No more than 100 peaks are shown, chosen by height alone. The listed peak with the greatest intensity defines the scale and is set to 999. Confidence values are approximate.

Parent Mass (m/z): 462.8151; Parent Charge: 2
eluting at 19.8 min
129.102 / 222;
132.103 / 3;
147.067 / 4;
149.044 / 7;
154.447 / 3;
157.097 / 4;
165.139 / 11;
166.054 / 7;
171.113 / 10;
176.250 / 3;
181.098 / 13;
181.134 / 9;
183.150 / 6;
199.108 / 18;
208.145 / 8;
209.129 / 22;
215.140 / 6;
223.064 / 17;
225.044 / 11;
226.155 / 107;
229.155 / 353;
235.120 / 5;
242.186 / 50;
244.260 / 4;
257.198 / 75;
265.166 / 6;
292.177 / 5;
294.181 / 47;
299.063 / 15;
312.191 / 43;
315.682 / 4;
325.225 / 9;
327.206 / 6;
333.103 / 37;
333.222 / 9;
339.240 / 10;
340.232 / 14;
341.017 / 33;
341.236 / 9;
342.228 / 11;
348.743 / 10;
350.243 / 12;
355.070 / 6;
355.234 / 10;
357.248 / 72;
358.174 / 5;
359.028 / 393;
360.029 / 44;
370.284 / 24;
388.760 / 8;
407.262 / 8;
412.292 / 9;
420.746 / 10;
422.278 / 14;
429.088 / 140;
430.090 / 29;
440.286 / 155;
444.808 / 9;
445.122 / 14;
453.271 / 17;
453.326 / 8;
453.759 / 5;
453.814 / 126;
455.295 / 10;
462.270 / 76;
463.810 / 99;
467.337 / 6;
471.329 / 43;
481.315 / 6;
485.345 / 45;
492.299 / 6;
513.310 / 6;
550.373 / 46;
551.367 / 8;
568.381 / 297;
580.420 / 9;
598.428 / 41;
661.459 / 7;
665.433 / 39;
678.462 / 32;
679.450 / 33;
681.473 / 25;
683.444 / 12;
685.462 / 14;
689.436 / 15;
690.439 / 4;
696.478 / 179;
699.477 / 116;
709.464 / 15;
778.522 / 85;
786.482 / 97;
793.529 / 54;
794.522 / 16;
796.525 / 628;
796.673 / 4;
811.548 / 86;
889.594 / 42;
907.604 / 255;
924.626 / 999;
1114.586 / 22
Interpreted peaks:
132.103: y1
229.155: y2
357.248: y3
485.345: y4
598.428: y5
699.477: y6
350.243: y6^2
796.525: y7
226.155: b2
327.206: b3
440.286: b4
568.381: b5
696.478: b6
348.743: b6^2
793.529: b7
339.240: y3-H2O
467.337: y4-H2O
778.522: y7-H2O
208.145: b2-H2O
209.129: b2-NH3
422.278: b4-H2O
550.373: b5-H2O
678.462: b6-H2O
679.450: b6-NH3
340.232: b6-NH3^2
412.292: a4
453.814: precursor-H2O^2
924.626: precursor
171.113: internal PT-CO
181.098: internal PT-H2O
199.108: internal PT
215.140: internal TI
242.186: internal IK
257.198: internal KK
294.181: internal PTI-H2O
312.191: internal PTI
370.284: internal IKK
471.329: internal TIKK
665.433: internal PTIKKP
Top candidate: KPTIKKPL
Confidence in the match: very high, 99%
Also possible: none found
Elemental formula: C44H81N11O10; Mass error: -1.2 ppm; Intensity explained: 66%; Protein: Transcription factor 7 (TCF7, P36402); Residues: 266-273; Organism: Homo sapiens; Measured neutral mass: 923.616 Da; Residues the ladder does not order: none

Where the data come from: The sample material stems from Homo sapiens. Sample details: strain: C1R.B*07:02; material: B-lymphoblastoid cells; genotype: transfected with HLA-B*07:02; treatment: uninfected; extract: HLA class I peptides immunopurified with W6/32 antibody; fraction: pool 9. Peptides analyzed as is, no protease digest. Data were collected on Q Exactive.